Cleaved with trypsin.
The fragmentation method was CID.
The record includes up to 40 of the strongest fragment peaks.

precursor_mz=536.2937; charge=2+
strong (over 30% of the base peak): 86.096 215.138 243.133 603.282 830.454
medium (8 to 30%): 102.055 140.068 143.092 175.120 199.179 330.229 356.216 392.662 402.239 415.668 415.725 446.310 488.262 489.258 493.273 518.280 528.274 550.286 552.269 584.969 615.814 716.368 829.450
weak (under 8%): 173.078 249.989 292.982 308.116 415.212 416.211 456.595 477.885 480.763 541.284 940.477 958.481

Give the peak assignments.
y1 175.12
y4 488.26
y5 603.28
y6 716.37
y7 829.45
y8 958.48
b2 243.13
b3 356.22
y8-H2O 940.48
a2 215.14
imm. L/I 86.10
imm. E 102.06

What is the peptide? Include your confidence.
LEILDQNAR (confidence 99%)

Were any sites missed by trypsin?
It has none.

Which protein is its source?
Catalase-peroxidase (perA, I3R5Q4), residues 15 to 23.

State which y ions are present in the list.
y1, y4, y5, y6, y7 and y8.

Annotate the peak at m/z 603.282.
mz=603.282; ion=y5; description=the last 5 residues (DQNAR), charge 1+